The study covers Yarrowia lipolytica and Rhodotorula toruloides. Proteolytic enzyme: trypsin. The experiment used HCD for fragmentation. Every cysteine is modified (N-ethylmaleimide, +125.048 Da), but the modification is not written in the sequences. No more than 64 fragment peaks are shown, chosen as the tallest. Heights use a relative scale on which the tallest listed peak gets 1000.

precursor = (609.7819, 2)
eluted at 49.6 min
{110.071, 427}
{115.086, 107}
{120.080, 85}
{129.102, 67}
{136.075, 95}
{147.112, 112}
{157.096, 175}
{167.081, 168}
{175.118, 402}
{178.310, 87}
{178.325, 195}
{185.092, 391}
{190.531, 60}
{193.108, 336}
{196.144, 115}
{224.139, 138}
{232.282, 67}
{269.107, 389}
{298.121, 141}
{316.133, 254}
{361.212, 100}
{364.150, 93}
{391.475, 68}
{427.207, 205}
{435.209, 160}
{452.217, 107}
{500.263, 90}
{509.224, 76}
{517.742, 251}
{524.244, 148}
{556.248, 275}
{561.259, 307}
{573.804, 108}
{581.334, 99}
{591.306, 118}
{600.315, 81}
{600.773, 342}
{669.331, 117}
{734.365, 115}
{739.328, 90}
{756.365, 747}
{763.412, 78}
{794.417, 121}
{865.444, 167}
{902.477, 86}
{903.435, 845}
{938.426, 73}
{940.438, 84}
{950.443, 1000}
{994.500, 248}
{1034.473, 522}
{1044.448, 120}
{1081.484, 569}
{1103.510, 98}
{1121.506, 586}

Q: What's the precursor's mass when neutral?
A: Neutral mass = 2 × (m/z − 1.00728) = 1217.549 Da.

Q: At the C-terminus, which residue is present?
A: R, arginine.

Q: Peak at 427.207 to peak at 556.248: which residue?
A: Gap 129.041: glutamate (E), residue mass 129.043.

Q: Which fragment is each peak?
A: 110.071 = immonium H, 120.080 = immonium F, 157.096 = a(2), 167.081 = b(2)-H2O, 175.118 = y(1), 185.092 = b(2), 298.121 = b(3)-H2O, 316.133 = b(3), 427.207 = y(3), 452.217 = y(7)++, 509.224 = y(8)-NH3++, 517.742 = y(8)++, 556.248 = y(4), 561.259 = y(9)++, 600.773 = precursor-H2O++, 669.331 = y(5), 739.328 = y(6)-NH3, 756.365 = y(6), 903.435 = y(7), 1034.473 = y(8), 1044.448 = b(9), 1103.510 = y(9)-H2O, 1121.506 = y(9)

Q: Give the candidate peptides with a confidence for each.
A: PSMFSLEHDR
Certainty: secure
Runners-up: n/a

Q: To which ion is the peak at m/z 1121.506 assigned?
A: mz=1121.506; ion=y(9); description=the last 9 residues (SMFSLEHDR), charge 1+

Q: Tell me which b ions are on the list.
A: b2, b3 and b9.

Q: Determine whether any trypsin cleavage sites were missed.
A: Count: 0.

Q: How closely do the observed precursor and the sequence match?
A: The calculated m/z equals 609.7822; accordingly, the error equals -0.5 ppm.